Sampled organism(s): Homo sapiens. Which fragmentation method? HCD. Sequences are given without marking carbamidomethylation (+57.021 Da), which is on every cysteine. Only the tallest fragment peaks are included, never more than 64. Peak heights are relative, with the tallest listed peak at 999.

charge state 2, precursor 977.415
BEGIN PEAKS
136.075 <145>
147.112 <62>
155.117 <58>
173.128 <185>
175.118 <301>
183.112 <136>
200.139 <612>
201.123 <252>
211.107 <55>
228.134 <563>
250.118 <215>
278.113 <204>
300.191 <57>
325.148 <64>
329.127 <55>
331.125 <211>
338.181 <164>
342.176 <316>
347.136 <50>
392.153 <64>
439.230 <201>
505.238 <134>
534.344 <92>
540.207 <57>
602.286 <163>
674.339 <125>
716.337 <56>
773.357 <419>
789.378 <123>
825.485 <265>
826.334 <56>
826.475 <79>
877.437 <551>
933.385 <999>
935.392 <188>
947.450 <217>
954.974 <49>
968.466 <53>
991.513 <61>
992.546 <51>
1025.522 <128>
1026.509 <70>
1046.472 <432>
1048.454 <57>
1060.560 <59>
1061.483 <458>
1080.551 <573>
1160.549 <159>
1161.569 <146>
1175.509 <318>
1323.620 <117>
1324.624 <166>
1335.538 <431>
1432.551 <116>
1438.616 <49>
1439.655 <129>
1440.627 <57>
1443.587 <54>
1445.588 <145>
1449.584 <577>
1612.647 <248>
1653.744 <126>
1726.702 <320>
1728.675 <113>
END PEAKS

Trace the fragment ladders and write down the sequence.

The precursor ion at m/z 977.415 carries charge 2+, so its neutral mass is 1952.815 Da.

y series | from C-terminus | start H2O + H+ (19.018):
y1 175.118: +156.100 = R
y2 338.181: +163.063 = Y
y3 439.230: +101.049 = T
y4 602.286: +163.056 = Y
y5 716.337: +114.051 = N
y6 773.357: +57.020 = G
y7 933.385: +160.028 = C(+57.02)
y8 1046.472: +113.087 = L/I
y9 1175.509: +129.037 = E
y10 1335.538: +160.029 = C(+57.02)
y11 1449.584: +114.046 = N
y12 1612.647: +163.063 = Y
y13 1726.702: +114.055 = N
Spacing between the final y ion and MH+: 227.12 = a gap (could be A + R, or L/I + N, or Q + V, in either order)

We read the b series from the N-terminus, starting from a proton (1.007):
b2 228.134: +227.127 = a gap (could be A + R, or L/I + N, or Q + V, in either order)
b3 342.176: +114.042 = N
b4 505.238: +163.062 = Y

That gives {227.127}NYNCELCGNYTYR; these steps do not settle the rest. L is written for L/I.

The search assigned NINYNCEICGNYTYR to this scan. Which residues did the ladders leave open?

The gap of 227.127 is NI, calculated 227.127.
Calculated mass 1952.815 Da; observed 1952.815 Da.

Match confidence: 0.99
Peak assignments: immonium Y = 136.075 | y1 = 175.118 | a2 = 200.139 | b2-NH3 = 211.107 | b2 = 228.134 | internal-NY-CO = 250.118 | internal-NY = 278.113 | b3-NH3 = 325.148 | y2 = 338.181 | b3 = 342.176 | internal-NYN = 392.153 | y3 = 439.230 | b4 = 505.238 | y4 = 602.286 | y5 = 716.337 | y6 = 773.357 | y7 = 933.385 | y8 = 1046.472 | y9 = 1175.509 | y10 = 1335.538 | y11-NH3 = 1432.551 | y11 = 1449.584 | y12 = 1612.647 | y13 = 1726.702